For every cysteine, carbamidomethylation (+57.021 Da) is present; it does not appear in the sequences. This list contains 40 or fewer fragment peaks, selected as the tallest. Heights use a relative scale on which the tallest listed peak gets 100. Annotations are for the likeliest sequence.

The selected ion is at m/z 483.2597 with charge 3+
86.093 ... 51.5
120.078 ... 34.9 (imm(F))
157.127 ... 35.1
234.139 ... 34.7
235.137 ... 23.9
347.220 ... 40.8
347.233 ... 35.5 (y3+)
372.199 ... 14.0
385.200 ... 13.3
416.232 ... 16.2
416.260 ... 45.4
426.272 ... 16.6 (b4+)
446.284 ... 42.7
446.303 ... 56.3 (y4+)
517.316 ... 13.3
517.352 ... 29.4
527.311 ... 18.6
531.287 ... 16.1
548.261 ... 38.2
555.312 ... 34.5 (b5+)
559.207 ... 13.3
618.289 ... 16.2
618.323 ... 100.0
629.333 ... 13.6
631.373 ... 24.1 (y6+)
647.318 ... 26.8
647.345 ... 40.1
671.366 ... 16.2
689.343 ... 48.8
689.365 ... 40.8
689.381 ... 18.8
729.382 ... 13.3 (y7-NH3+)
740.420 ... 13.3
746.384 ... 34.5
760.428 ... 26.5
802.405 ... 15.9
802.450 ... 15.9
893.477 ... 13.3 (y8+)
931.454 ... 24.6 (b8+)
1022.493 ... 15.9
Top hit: ALLQEFDNAVLSK - 0.99
Modified residues: none; Formula: C65H106N16O21; Monoisotopic mass: 1446.7718 Da; Error: -10.1 ppm; Bond coverage: 6 of 12; Organism: Homo sapiens

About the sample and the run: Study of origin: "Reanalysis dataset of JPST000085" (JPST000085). Species of origin: Homo sapiens. Proteolysis: trypsin. Analysis was carried out on TripleTOF 5600.